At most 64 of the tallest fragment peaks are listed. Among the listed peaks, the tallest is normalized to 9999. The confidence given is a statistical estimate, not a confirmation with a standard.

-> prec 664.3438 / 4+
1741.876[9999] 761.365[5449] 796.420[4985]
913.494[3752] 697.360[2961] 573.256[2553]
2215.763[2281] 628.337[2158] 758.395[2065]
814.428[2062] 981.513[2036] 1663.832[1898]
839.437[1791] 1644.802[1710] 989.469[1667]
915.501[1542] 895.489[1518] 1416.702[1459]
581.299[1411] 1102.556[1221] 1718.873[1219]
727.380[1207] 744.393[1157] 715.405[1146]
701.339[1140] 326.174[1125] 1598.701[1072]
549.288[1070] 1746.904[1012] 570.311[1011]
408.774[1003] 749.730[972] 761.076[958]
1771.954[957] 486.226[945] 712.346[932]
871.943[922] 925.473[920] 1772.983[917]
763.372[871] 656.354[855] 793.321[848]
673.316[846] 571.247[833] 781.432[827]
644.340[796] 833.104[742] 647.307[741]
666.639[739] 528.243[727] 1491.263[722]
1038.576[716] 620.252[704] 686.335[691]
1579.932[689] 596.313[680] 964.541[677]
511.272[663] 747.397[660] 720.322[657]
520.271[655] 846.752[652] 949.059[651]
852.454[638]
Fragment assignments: y4 = 549.29 | y6 = 761.37 | y8 = 989.47 | y9 = 1102.56 | y11^2+ = 644.34 | y12 = 1416.70 | y13^2+ = 758.40 | y14 = 1644.80 | y15 = 1741.88 | y15^3+ = 581.30 | b6 = 628.34 | b8 = 814.43 | b9 = 913.49 | b11^2+ = 570.31 | y6-CH4SO = 697.36 | y8-CH4SO = 925.47 | y8-H2O^2+ = 486.23 | b8-H2O = 796.42 | b9-H2O = 895.49
Rank 1: IKGDVDVSVPEVEGKLEVPDM[+15.9949]NIR
Certainty: fairly high, 90%
PTMs: oxidation on M21 | Chemical formula: C114H192N30O40S | Theoretical neutral mass: 2653.3633 Da | Error: -6.5 ppm | Explained intensity: 51% | Bond coverage: 11 of 23 | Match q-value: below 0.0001 | Taxon: Homo sapiens

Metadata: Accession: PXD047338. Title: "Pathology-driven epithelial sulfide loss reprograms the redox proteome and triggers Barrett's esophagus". In terms of species, the sample is from Homo sapiens. Biopsies lysed in HEN buffer with NBF-Cl; persulfidated proteins enriched (dimedone-based switch) or total proteome after methanol/chloroform precipitation; trypsin digestion, HLB desalting; nanoLC C18 gradient, timsTOF Pro 2 PASEF DDA; PEAKS Online. The sample was digested using trypsin. The spectra were recorded on timsTOF Pro 2.